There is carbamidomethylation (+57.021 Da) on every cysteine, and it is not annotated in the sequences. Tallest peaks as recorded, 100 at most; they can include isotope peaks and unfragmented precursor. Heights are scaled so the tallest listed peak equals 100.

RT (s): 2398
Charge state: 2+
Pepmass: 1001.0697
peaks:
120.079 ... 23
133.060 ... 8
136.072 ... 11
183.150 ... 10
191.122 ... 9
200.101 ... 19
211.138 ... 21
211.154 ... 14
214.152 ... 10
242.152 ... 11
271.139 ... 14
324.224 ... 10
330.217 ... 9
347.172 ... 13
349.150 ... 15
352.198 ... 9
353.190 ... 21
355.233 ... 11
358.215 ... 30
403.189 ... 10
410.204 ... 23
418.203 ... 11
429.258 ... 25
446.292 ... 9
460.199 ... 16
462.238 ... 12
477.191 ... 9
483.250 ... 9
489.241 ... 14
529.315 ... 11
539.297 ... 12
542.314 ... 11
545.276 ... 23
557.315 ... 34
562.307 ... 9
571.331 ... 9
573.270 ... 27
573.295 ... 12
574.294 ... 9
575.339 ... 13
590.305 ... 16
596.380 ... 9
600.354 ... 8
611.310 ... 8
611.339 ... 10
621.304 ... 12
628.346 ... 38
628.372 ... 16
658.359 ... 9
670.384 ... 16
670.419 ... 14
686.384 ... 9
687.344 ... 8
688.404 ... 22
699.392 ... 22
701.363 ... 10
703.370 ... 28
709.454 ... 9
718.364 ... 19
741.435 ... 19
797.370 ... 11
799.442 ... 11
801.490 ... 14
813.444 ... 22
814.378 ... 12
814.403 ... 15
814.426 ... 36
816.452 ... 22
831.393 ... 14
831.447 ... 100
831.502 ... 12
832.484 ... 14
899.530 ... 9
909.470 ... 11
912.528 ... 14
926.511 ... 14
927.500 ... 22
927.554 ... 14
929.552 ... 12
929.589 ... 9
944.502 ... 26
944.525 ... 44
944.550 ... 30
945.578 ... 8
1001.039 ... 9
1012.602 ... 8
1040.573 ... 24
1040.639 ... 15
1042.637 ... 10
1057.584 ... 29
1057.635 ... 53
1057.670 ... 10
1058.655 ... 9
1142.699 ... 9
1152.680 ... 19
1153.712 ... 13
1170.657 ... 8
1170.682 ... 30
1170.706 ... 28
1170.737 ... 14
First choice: LIETTEGSILIDGKDIQR
Reliability: 80%
What each peak is:
mz,ion
529.315,y9++
687.344,b6+
699.392,y6-NH3+
814.403,y7-NH3+
814.426,y15-H2O++
831.393,b8+
831.447,y7+
926.511,y8-H2O+
927.500,y8-NH3+
944.502,b9+
944.525,y8+
1040.573,y9-NH3+
1057.584,b10+
1152.680,y10-H2O+
1170.657,b11+
1170.682,y10+

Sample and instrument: Sample origin: Bacillus thuringiensis. Digested with trypsin.